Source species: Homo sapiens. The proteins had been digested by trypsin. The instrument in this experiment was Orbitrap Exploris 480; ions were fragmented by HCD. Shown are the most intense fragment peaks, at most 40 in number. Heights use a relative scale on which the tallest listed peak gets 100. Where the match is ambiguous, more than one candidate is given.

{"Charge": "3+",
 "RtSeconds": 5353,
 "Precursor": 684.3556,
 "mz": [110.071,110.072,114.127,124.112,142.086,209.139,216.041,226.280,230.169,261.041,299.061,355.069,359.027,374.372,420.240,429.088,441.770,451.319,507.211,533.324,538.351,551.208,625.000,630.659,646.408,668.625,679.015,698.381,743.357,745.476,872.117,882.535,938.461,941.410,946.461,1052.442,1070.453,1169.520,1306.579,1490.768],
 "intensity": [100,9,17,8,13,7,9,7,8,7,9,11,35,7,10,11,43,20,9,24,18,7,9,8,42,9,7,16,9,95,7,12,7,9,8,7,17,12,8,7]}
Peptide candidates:
- [TMTpro]-DLLVHVEY[Phospho]C[Carbamidomethyl]SK[TMTpro] (99%)
Modified residues: a TMTpro tag on the N-terminus, phosphorylation on Y8, carbamidomethylation on C9 and a TMTpro tag on K11
Formula: C76[13C]14H146N17[15N]4O28PS
Calculated monoisotopic mass: 2050.0456 Da
Bond coverage: 10 of 10
Measured neutral mass: 2050.045 Da
Annotation: imm(H) (110.071), imm(Y(ph)) (216.041), b1 (420.240), b5++ (441.770), y1 (451.319), b2 (533.324), y2 (538.351), b3 (646.408), y3 (698.381), b4 (745.476), b5 (882.535), y4 (941.410), y5-H2O (1052.442), y5 (1070.453), y6 (1169.520), y7 (1306.579)